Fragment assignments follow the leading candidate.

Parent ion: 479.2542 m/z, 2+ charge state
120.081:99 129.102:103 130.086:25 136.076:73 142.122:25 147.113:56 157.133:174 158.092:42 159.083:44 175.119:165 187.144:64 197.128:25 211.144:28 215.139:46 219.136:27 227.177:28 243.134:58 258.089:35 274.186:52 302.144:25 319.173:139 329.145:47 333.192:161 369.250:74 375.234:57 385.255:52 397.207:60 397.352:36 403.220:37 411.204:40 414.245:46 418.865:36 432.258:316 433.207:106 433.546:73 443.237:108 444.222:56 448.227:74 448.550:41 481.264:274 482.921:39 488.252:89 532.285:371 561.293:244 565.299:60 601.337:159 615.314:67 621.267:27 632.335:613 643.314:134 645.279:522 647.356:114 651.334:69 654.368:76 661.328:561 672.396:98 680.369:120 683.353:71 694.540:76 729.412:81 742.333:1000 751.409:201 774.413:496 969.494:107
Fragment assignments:
y1-NH3 158.092
y1 175.119
y3-NH3 302.144
y3 319.173
b4 397.207
y4-H2O 414.245
y4 432.258
y5 561.293
y6-NH3 615.314
y6 632.335
Match: [-17.0265]-QTIAELGSR
ID confidence: very high
Theoretical neutral mass: 956.4927 Da
Backbone bonds with an ion: 5 of 8
Organism: Chlamydomonas reinhardtii
Precursor neutral mass: 956.494 Da
Residues the ladder does not order: Q1-I3, G7-S8

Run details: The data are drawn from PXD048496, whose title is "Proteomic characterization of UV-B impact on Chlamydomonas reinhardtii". Organism of origin: Chlamydomonas reinhardtii. Experimental condition: material: cells, membrane-enriched pellet; treatment: UV-B; time: 16 h; medium: High Salt Medium. The enzyme used for digestion was trypsin. Recorded on Q Exactive HF.